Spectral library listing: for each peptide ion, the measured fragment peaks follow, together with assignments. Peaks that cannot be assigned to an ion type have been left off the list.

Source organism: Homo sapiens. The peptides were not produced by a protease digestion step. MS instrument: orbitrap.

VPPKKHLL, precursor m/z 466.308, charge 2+
<pre>
70.066;2392 (imm. P)
72.082;803 (imm. V)
86.097;954 (imm. L/I)
110.072;269 (imm. H)
132.102;557 (y1)
169.134;1999 (a2)
197.129;1433 (b2)
245.186;181 (y2)
251.151;129 (int(HL))
354.251;111 (int(PKK))
382.246;470 (y3)
510.341;220 (y4)
604.394;796 (int(PKKHL))
638.436;120 (y5)
701.447;1517 (int(PPKKHL))
735.488;4550 (y6)
800.514;245 (b7)
832.539;9999 (y7)
931.612;2834 (parent)
</pre>
Chance of being right: 0.99

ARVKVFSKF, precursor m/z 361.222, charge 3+
<pre>
84.081;1412 (imm. K-NH3)
120.081;9999 (imm. F)
166.087;799 (y1)
211.119;235 (b2-NH3)
228.146;326 (b2)
294.181;302 (y2)
381.214;318 (y3)
455.310;1107 (b4)
526.385;782 (a5)
528.285;435 (y4)
536.367;360 (b5-H2O)
554.377;626 (b5)
916.573;348 (b8)
</pre>
Chance of being right: 0.99